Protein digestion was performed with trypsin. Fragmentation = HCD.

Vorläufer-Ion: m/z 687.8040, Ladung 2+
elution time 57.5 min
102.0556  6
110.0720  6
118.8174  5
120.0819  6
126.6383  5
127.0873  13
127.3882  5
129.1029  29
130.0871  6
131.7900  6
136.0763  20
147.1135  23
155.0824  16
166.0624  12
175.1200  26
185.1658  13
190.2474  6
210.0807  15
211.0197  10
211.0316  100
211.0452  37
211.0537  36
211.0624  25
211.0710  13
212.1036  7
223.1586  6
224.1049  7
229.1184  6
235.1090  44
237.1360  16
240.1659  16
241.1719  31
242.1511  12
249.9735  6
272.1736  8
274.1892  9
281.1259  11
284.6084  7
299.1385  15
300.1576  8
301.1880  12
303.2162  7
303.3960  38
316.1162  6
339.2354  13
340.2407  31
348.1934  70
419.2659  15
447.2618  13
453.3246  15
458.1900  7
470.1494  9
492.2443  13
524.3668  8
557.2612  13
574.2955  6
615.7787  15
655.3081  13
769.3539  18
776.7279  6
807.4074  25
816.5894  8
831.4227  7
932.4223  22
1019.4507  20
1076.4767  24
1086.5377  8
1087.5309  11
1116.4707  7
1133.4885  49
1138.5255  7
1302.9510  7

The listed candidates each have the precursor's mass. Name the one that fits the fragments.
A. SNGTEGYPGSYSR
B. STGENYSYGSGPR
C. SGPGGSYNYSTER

Which one? C, SGPGGSYNYSTER.

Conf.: 0.99
What each peak is: y10 (1133.49), y1 (175.12), y9 (1076.48), y7 (932.42), y8 (1019.45), imm(Y) (136.08), y6 (769.35), b4 (299.14), y11^2+ (615.78), y5 (655.31), y4 (492.24), b4-18 (281.13), int(GPG) (212.10), b3-18 (224.10), y10-17 (1116.47), imm(E) (102.06)